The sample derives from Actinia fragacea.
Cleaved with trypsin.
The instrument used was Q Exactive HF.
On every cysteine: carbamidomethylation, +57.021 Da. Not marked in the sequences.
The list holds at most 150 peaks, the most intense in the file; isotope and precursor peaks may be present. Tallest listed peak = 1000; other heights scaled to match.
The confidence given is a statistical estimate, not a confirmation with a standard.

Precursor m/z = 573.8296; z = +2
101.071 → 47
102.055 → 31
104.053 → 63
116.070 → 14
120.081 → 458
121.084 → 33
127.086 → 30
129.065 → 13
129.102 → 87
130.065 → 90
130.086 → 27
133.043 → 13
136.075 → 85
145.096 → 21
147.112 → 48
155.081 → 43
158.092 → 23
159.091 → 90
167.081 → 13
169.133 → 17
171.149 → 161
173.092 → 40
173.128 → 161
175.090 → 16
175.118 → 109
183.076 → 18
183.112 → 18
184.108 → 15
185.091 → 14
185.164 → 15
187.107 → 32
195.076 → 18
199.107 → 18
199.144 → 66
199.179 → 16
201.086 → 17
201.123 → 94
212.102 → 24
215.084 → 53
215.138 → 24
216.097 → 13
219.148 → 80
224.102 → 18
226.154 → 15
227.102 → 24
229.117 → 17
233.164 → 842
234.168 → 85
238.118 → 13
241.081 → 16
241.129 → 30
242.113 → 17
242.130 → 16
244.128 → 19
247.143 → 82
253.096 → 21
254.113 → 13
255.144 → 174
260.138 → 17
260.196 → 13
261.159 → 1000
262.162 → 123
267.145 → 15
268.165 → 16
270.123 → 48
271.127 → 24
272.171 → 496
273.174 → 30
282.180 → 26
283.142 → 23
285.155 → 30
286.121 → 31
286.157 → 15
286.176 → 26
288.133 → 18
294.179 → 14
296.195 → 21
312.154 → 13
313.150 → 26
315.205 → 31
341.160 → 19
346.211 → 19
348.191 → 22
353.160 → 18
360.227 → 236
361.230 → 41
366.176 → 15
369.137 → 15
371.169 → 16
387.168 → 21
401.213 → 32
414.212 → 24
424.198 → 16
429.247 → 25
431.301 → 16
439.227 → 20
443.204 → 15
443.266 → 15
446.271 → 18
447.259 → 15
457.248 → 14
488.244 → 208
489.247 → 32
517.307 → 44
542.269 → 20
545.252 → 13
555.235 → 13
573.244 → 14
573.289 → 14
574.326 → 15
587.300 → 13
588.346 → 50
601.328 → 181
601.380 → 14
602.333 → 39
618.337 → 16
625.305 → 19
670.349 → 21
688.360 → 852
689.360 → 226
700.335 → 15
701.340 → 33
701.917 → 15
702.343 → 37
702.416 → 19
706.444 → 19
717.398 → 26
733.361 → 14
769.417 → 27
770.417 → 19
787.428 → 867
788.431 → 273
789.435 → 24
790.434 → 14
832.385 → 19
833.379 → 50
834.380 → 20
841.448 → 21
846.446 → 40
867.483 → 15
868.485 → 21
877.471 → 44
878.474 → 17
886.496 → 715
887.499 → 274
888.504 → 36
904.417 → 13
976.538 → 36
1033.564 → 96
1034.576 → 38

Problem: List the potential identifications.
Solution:
1. LFVVSLSEPR (confidence 0.99)

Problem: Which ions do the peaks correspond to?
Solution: y1 at 175.118, y2 at 272.171, y3 at 401.213, y4 at 488.244, y5 at 601.328, y6 at 688.360, y7 at 787.428, y8 at 886.496, y9 at 1033.564, b2 at 261.159, b3 at 360.227, y1-NH3 at 158.092, y2-NH3 at 255.144, y6-H2O at 670.349, y7-H2O at 769.417, y8-H2O at 868.485, a2 at 233.164, internal-VV-CO at 171.149, internal-VS at 187.107, internal-EP-CO at 199.107, internal-VV at 199.144, internal-FV-CO at 219.148, internal-EP at 227.102, internal-FV at 247.143, internal-VVS-H2O at 268.165, internal-VVS at 286.176, internal-FVV at 346.211, imm(E) at 102.055, imm(F) at 120.081, imm(F) iso1 at 121.084, a2 iso1 at 234.168, b2 iso1 at 262.162, y2 iso1 at 273.174, b3 iso1 at 361.230, y4 iso1 at 489.247, y5 iso1 at 602.333, y6 iso1 at 689.360, y7-H2O iso1 at 770.417, y7 iso1 at 788.431, y7 iso2 at 789.435, y8 iso1 at 887.499, y8 iso2 at 888.504, y9 iso1 at 1034.576
Likely interfering peptide: TVAGGAWVVSTTAAATVR [z=3] - b2 at 201.123, y4 at 446.271, y5 at 517.307, y6 at 588.346, y8 at 790.434, b9 at 841.448, y9 at 877.471, y10 at 976.538